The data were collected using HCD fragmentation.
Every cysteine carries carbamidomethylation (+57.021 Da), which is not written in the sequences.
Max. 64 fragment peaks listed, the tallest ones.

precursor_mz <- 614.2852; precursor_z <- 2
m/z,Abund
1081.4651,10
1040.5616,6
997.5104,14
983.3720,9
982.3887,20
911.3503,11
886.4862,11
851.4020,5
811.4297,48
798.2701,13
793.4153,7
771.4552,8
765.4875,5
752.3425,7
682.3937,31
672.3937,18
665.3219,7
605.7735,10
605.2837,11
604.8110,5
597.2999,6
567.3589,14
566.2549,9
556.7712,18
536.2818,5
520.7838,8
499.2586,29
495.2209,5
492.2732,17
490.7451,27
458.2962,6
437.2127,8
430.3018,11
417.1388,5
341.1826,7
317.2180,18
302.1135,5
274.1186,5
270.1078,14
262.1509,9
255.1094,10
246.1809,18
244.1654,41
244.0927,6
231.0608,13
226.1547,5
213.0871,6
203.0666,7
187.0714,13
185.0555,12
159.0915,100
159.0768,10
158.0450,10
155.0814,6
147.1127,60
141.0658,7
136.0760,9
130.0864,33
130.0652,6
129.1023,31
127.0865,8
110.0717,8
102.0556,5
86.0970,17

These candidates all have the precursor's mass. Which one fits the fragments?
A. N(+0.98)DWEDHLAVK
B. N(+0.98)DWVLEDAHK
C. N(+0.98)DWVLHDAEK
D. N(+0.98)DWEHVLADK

Answer: A
Matched ions (b and y): 16 for A, 8 for B, 8 for C and 9 for D.

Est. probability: 99%
What each peak is: imm L/I 86.0970, imm E 102.0556, imm H 110.0717, y1-H2O 129.1023, y1-NH3 130.0864, y1 147.1127, imm W 159.0915, a2 203.0666, b2 231.0608, y2 246.1809, internal DW-CO 274.1186, internal DW 302.1135, y3 317.2180, b3 417.1388, y4 430.3018, internal DHLA 437.2127, y8-NH3 2+ 490.7451, internal EDHL 495.2209, y8 2+ 499.2586, y9 2+ 556.7712, y5 567.3589, p-H2O 2+ 605.2837, p-NH3 2+ 605.7735, y6 682.3937, y7-H2O 793.4153, b6 798.2701, y7 811.4297, b7 911.3503, b8 982.3887, y8 997.5104, b9 1081.4651